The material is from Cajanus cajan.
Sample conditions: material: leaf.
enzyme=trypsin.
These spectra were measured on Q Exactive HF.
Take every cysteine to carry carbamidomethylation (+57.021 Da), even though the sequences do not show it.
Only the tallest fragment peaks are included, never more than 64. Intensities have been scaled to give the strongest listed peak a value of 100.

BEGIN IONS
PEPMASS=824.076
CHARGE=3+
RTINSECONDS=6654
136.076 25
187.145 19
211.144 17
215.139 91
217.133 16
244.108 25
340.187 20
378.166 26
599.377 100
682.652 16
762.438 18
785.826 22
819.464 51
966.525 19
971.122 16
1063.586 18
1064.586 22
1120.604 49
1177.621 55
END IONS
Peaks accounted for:
599.377 y5
762.438 y6 +Y
819.464 y7 +G
966.525 y8 +F
1063.586 y9 +P
1120.604 y10 +G
1177.621 y11 +G
378.166 b3 +VYD
211.144 PL internal
340.187 PLE internal
136.076 imm. Y
1064.586 y9 iso1
Assignment: VYDVTMDDAAIVGGPFGYPLELK (very likely, 90%)
Modifications: none
Elemental formula: C114H172N24O35S
Explained intensity: 67%
Cleavages seen: 8 of 22
Observed mass: 2469.206 Da
Stretches of unproven order: V1-D3, V4-V12, P19-K23